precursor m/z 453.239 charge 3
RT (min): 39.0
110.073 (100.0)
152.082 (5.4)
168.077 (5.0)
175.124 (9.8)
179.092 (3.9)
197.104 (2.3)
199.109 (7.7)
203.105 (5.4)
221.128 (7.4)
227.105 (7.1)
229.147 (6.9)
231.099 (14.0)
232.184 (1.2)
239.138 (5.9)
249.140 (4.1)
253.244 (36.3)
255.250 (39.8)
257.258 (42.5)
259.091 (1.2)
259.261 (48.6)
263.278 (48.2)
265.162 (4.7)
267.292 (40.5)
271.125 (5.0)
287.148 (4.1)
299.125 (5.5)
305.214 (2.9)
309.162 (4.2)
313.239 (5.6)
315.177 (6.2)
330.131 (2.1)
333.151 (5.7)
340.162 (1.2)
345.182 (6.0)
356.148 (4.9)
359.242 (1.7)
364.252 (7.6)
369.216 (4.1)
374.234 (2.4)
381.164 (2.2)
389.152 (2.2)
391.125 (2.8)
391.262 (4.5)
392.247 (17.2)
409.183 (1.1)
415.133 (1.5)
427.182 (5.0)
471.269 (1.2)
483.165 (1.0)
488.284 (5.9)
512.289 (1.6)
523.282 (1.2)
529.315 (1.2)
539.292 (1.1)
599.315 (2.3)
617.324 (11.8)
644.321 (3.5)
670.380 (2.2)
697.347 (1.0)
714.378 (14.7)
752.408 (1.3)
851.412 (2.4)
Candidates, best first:
* [TMTpro]-SHDPEEAIR (confidence 0.99)
Share of listed intensity explained: 31% | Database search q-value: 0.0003 | Neutral mass: 1356.695 Da | Order not shown by the fragments: A7-R9
Fragment matches: 110.07 imm H; 305.21 tag ion; 309.16 y5²⁺; 330.13 internal-EEA; 356.15 internal-PEE; 359.24 y3; 364.25 a1; 392.25 b1; 427.18 internal-PEEA; 488.28 y4; 529.32 b2; 599.32 y5-H2O; 617.32 y5; 644.32 b3; 697.35 y6-NH3; 714.38 y6

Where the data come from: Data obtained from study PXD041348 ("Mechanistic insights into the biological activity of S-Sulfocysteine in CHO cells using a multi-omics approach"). Sample source (organism): Cricetulus griseus. Conditions of this sample: run type: fraction series; strain: CHO-K1 GS; material: cells; extract: tryptic peptides, high pH reversed-phase fraction; fraction: fraction 1. Cleaved with trypsin. Instrument for these spectra: timsTOF Pro.